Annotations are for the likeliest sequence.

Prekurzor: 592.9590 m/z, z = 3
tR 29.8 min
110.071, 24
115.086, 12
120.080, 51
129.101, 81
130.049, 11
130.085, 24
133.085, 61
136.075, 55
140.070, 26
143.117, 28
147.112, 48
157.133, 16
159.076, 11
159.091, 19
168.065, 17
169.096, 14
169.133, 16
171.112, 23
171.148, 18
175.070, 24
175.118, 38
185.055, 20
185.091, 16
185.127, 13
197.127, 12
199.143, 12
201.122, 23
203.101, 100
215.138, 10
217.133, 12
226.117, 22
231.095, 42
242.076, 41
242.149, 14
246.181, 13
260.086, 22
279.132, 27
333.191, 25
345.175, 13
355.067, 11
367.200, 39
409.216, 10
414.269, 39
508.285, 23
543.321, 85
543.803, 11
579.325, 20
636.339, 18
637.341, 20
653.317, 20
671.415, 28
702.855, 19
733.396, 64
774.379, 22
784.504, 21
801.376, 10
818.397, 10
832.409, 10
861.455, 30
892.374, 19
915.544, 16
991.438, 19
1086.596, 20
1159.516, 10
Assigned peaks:
| m/z | ion |
|---|---|
| 147.112 | y1 |
| 246.181 | y2 |
| 414.269 | y4 |
| 653.317 | y12++ |
| 702.855 | y13++ |
| 260.086 | b3 |
| 129.101 | y1-H2O |
| 130.085 | y1-NH3 |
| 185.055 | b2-H2O |
| 242.076 | b3-H2O |
| 175.070 | a2 |
| 120.080 | immonium F |
Match: DSGLVAASFDERDPAVK
Certainty: 90%
Runners-up: -
Modified residues: none | Calculated monoisotopic mass: 1775.8690 Da | Mass error: -7.8 ppm | Intensity explained: 24% | Cleavages seen: 6 of 16 | Order not fixed by the main ion series: D1-G3, A6-D13, P14-A15

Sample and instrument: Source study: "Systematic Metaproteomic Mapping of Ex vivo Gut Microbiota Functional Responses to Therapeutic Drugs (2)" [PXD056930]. The sample: organism: human gut metagenome; material: feces (ex vivo cultured gut microbiota). Enzymatic digestion was performed using trypsin. Spectra were acquired by HCD fragmentation; the instrument was Orbitrap Exploris 480.